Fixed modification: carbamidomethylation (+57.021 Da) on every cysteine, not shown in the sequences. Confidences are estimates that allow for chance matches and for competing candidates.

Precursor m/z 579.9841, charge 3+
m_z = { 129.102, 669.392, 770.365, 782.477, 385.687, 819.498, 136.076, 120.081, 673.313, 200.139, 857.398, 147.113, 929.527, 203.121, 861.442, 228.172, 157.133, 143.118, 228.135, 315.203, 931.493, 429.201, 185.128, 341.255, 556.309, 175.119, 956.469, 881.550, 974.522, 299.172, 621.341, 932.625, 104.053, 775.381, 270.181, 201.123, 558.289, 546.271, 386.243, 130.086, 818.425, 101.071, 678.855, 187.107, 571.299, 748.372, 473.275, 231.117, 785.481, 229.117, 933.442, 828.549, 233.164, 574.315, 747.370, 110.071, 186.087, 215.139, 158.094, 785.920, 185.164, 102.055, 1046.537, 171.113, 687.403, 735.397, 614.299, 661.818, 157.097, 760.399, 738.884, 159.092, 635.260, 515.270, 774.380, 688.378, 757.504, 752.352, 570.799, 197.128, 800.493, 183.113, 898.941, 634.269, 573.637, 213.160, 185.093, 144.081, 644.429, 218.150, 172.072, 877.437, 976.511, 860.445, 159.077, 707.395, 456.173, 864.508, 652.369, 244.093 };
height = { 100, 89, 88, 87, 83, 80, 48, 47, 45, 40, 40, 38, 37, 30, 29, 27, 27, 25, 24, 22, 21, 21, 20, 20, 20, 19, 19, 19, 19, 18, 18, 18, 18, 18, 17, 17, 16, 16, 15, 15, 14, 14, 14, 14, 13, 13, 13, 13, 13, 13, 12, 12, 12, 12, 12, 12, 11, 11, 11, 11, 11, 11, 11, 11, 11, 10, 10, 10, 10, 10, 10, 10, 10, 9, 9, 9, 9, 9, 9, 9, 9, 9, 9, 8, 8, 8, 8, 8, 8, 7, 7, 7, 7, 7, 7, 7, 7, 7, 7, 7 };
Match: KNELALIVSPDGDAPAK
Probability correct: 99%
Close rivals: none in contention
Calculated monoisotopic mass: 1736.9309 Da | Explained intensity: 42% | Backbone bonds with an ion: 11 of 16 | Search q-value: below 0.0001
Ion assignments:
mz,ion
102.055,immonium E
129.102,y(1)-H2O
130.086,y(1)-NH3
147.113,y(1)
200.139,y(2)-H2O
201.123,y(2)-NH3
218.150,y(2)
244.093,internal GDA
315.203,y(3)
385.687,y(8)^2+
386.243,y(4)
429.201,y(9)^2+
456.173,internal PDGDA
556.309,b(5)
558.289,y(6)
652.369,b(6)-NH3
669.392,b(6)
673.313,y(7)
752.352,y(8)-H2O
770.365,y(8)
782.477,b(7)
857.398,y(9)
881.550,b(8)
956.469,y(10)

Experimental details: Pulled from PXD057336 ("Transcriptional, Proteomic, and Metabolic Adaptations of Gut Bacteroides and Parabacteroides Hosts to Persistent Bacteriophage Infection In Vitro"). Digestion protease: trypsin. Which instrument and fragmentation? Orbitrap Exploris 480 and HCD.